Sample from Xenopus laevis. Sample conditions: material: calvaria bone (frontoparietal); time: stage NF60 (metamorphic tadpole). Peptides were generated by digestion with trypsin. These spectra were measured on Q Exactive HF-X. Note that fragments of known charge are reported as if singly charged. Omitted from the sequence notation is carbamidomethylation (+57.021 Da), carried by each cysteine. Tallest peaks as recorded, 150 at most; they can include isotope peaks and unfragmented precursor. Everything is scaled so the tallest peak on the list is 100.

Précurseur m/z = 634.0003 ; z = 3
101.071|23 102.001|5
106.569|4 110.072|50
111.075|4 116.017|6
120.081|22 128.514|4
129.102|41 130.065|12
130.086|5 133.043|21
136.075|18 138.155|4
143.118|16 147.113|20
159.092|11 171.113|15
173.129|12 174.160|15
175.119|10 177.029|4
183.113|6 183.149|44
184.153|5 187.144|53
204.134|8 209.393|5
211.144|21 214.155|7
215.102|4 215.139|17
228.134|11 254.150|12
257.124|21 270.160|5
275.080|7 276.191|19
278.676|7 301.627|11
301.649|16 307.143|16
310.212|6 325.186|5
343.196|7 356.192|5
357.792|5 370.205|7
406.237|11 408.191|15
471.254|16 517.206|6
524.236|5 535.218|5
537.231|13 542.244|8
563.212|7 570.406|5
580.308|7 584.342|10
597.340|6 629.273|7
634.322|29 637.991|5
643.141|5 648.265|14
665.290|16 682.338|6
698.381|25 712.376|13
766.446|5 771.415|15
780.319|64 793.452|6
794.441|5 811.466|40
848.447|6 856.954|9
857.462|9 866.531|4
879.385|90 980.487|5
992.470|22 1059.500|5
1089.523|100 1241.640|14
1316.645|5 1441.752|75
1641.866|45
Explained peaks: y1 at 147.113 | y2 at 307.143 | y3 at 408.191 | y4 at 537.231 | y5 at 665.290 | y6 at 780.319 | y7 at 879.385 | y8 at 992.470 | y9 at 1089.523 | y11 at 1316.645 | b2 at 215.139 | b3 at 343.196 | b4 at 471.254 | b5 at 584.342 | b6 at 698.381 | b7 at 811.466 | y1-H2O at 129.102 | y1-NH3 at 130.086 | y5-NH3 at 648.265 | b3-H2O at 325.186 | b7-H2O at 793.452 | b7-NH3 at 794.441 | a2 at 187.144 | int. LP-CO at 183.149 | int. LP at 211.144 | int. VD at 215.102 | int. IN at 228.134 | int. QQ at 257.124 | int. PIV at 310.212 | int. QIN at 356.192 | int. LQQ at 370.205 | int. PIVDQE at 682.338 | imm Q at 101.071 | imm C(cam) at 133.043 | int. LP-CO M+1 at 184.153
Best hit: TLQQINLPIVDQETCK, probability 99%
PTMs: only the fixed ones; Monoisotopic mass: 1898.9772 Da; Precursor error: +1.0 ppm; Share of listed intensity explained: 55%; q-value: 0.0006; Protein match: Prothrombin (f2.S, Q6DFJ5); Location: 506-521; Specificity: one end was not made by the enzyme; Residues whose order the peaks leave open: T1-L2